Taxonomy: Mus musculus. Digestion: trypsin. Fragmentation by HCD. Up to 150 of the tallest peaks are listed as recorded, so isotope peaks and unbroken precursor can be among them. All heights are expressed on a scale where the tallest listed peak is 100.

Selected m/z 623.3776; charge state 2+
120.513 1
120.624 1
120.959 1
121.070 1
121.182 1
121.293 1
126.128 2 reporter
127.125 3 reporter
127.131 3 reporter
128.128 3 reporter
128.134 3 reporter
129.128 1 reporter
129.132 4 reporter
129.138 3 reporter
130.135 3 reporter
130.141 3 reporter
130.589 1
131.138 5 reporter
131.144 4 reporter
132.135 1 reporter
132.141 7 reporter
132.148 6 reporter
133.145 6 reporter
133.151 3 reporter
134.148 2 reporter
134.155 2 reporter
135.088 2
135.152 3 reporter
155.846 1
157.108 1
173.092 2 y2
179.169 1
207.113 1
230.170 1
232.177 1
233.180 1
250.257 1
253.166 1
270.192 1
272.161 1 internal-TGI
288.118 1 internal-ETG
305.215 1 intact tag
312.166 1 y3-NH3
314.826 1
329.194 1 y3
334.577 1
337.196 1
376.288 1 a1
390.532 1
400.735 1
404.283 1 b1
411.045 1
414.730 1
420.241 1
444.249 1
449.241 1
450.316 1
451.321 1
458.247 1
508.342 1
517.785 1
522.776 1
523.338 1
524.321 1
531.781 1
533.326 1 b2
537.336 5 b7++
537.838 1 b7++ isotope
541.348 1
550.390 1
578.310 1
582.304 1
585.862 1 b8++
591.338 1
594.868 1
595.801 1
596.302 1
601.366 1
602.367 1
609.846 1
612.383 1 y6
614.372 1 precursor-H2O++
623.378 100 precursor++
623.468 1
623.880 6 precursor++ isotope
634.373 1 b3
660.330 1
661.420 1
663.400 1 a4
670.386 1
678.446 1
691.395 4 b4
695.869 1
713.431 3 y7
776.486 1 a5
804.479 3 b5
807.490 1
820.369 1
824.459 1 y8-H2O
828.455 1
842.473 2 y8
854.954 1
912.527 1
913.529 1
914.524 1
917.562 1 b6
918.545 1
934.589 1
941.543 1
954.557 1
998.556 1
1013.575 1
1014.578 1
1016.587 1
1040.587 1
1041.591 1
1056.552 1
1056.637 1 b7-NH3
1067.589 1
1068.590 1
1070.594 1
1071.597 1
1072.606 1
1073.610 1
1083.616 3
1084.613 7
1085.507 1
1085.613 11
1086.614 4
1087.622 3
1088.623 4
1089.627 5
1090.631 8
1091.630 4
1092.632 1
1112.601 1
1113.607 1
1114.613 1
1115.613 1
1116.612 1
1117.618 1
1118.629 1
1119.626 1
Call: [TMTpro]-VETGILRPG [very high, 99%]
PTMs: a TMTpro tag on the N-terminus; Theoretical neutral mass: 1244.7413 Da; Backbone bonds with an ion: 8 of 8; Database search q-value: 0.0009; Species: Mus musculus; Residues the ladder does not order: none